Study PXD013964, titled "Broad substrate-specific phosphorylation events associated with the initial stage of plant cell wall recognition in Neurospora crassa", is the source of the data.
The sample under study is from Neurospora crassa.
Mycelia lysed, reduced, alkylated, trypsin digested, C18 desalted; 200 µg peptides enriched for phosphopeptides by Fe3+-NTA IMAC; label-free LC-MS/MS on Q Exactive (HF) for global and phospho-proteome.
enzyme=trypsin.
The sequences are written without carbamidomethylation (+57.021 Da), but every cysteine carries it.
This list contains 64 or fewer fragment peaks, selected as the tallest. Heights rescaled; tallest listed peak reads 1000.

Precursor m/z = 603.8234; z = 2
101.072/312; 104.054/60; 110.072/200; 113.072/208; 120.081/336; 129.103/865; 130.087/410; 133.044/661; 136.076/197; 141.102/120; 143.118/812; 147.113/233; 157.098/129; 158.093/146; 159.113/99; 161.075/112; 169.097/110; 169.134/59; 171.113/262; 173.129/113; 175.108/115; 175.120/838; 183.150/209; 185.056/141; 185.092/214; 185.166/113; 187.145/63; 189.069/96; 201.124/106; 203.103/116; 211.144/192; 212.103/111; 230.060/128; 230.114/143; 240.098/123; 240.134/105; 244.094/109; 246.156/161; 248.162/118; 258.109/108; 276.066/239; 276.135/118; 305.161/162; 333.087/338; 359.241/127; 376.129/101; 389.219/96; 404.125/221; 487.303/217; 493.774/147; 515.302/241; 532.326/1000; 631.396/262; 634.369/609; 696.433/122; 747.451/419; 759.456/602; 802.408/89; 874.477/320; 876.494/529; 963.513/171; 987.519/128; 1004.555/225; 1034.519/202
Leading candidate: TTQEIFQIAR (0.90)
Modifications: none
Formula: C53H87N15O17
Monoisotopic mass: 1205.6404 Da
Mass error: -6.8 ppm
Bonds covered: 8 of 9
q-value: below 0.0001
Protein match: Non-classical export protein 1 (NCU01828, Q7RXN1)
Position in protein: 39-48
Protein's organism: Neurospora crassa
Measured neutral mass: 1205.632 Da
Order not shown by the fragments: none
Labelled peaks: 175.120 = y1, 634.369 = y5, 876.494 = y7, 747.451 = y6, 120.081 = imm. F, 101.072 = imm. Q, 1004.555 = y8, 487.303 = y4, 185.092 = b2-H2O, 246.156 = y2, 493.774 = y8-H2O++, 158.093 = y1-NH3, 987.519 = y8-NH3, 359.241 = y3, 203.103 = b2, 175.108 = a2, 389.219 = int(IFQ)